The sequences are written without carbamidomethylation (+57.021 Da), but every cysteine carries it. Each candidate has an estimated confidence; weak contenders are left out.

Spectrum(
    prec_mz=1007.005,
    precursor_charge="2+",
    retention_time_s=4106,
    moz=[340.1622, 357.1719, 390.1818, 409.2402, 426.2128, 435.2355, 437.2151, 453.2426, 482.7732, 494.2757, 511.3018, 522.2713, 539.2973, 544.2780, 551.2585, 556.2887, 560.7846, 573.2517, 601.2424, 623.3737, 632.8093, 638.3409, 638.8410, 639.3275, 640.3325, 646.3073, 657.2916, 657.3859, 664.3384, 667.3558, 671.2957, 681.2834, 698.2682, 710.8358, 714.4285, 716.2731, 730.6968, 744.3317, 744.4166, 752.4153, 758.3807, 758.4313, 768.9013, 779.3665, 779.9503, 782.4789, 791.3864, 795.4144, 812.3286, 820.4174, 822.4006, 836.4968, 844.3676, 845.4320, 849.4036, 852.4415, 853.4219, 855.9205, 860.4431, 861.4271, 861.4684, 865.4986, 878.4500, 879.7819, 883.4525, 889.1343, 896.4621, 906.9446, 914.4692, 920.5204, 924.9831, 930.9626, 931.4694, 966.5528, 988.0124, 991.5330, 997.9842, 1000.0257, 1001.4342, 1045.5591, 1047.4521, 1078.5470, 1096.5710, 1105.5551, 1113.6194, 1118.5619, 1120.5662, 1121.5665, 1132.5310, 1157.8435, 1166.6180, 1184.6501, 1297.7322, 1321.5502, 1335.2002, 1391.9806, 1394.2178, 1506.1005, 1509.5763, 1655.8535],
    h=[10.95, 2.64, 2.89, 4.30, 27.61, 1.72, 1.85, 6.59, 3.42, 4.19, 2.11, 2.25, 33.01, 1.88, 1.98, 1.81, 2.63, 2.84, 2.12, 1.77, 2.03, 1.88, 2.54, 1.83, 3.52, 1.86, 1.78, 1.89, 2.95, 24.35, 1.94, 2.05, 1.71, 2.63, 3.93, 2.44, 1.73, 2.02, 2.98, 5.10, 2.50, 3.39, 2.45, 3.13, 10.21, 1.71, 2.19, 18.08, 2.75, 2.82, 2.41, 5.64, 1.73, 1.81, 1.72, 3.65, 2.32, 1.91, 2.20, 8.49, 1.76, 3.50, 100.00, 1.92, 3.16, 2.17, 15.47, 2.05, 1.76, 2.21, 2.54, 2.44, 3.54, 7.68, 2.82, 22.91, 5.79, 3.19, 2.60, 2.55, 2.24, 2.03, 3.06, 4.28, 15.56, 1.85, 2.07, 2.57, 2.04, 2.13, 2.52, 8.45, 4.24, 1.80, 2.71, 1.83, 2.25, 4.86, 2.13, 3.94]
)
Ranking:
#1 EVENEDLAFTLETIVYK [0.90]
Matched intensity: 15%
Cleavages seen: 10 of 16
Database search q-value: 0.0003
Labelled peaks: 409.2402 y3; 573.2517 a5; 601.2424 b5; 623.3737 y5; 698.2682 b6-H2O; 716.2731 b6; 752.4153 y6; 812.3286 b7-NH3; 865.4986 y7; 966.5528 y8; 997.9842 precursor-H2O²⁺; 1047.4521 b9; 1096.5710 y9-NH3; 1113.6194 y9; 1184.6501 y10; 1297.7322 y11; 1655.8535 y14

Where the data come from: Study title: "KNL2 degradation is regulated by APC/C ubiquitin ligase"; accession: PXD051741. The sample was sourced from Arabidopsis thaliana. Recorded for this sample: extract: IgG bead affinity purification, in-gel tryptic digest. Protease used: trypsin. The peptides were measured on maXis.